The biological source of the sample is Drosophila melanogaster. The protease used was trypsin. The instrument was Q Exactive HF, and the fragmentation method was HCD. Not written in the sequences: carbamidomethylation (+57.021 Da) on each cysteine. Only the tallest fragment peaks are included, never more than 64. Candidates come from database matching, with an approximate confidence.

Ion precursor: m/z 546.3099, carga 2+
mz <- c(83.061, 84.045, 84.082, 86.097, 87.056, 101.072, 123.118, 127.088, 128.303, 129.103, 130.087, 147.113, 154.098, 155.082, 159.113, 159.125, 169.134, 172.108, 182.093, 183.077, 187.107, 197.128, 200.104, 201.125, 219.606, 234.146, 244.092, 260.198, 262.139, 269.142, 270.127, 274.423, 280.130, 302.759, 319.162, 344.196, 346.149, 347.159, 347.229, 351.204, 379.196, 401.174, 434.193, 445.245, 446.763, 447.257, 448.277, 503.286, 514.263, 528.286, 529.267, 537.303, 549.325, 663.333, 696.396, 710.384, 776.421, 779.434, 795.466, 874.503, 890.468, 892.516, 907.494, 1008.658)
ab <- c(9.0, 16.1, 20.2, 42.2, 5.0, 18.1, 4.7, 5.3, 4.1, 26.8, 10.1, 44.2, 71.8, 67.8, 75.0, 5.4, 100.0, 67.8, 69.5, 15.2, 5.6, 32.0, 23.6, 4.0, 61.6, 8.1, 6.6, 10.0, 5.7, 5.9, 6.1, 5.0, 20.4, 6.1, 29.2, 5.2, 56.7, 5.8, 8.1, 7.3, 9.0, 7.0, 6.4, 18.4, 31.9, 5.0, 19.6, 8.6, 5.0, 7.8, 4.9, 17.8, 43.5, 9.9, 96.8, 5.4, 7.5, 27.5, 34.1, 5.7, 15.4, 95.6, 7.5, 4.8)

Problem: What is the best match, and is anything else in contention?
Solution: QAPVFTTSLK, probability 99%

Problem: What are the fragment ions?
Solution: 169.13 = internal PV-CO; 696.40 = y6; 892.52 = y8; 182.09 = b2-H2O; 172.11 = a2; 147.11 = y1; 549.33 = y5; 86.10 = L/I immonium; 795.47 = y7; 197.13 = internal PV; 446.76 = y8++; 129.10 = y1-H2O; 200.10 = b2; 280.13 = b3-NH3; 84.08 = K-NH3 immonium; 448.28 = y4; 445.25 = internal PVFT; 101.07 = a1; 537.30 = prec-H2O++; 84.05 = Q-NH3 immonium; 183.08 = b2-NH3; 130.09 = y1-NH3; 260.20 = y2; 379.20 = b4-NH3; 347.23 = y3; 874.50 = y8-H2O; 344.20 = internal PVF; 201.13 = internal SL

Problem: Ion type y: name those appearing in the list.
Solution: y1, y2, y3, y4, y5, y6, y7 and y8.

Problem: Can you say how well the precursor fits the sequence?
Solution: theoretical_mz=546.3084; error=+2.7 ppm.

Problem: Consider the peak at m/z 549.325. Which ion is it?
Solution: It is y5 at m/z 549.325: the last 5 residues (TTSLK), charge 1+.